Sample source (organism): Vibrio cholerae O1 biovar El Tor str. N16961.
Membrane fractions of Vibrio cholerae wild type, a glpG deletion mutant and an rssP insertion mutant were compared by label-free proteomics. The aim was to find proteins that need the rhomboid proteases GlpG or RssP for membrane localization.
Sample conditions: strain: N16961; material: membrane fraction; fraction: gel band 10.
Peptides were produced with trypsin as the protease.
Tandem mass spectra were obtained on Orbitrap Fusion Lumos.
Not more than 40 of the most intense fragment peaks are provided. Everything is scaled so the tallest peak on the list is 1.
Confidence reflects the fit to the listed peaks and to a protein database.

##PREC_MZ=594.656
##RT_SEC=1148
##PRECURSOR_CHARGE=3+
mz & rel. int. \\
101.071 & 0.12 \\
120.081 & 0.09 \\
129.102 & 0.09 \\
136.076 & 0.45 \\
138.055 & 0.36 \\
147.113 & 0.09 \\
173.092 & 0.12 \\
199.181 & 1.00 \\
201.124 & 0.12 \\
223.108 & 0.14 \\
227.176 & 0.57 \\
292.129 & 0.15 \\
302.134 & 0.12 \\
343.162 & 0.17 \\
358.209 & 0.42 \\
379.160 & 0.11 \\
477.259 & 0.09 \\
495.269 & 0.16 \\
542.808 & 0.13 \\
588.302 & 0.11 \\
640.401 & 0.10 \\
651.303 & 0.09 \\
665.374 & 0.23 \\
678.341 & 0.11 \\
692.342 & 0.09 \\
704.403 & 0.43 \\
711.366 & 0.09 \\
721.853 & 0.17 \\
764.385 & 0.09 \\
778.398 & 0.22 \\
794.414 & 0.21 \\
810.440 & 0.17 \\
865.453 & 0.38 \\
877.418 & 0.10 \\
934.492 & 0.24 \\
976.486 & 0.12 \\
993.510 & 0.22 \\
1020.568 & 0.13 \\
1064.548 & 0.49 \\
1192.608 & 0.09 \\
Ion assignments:
101.07: immonium Q
129.10: y1-H2O
136.08: immonium Y
147.11: y1
199.18: a2
201.12: internal LS
227.18: b2
292.13: internal YQ
358.21: y3
379.16: internal SYQ
477.26: y4-H2O
495.27: y4
665.37: y6
678.34: y12++
721.85: y13++
778.40: y14++
794.41: y7
865.45: y8
976.49: y9-NH3
993.51: y9
1064.55: y10
1192.61: y11
Plausible peptides:
  LLLSYQAQAEGIHPNK	0.99
Mods: none | Chemical formula: C80H128N22O24 | Intensity explained: 67% | Source protein: MoxR-related protein (VC_A0175, Q9KMZ1) | Organism: Vibrio cholerae | Observed mass: 1780.946 Da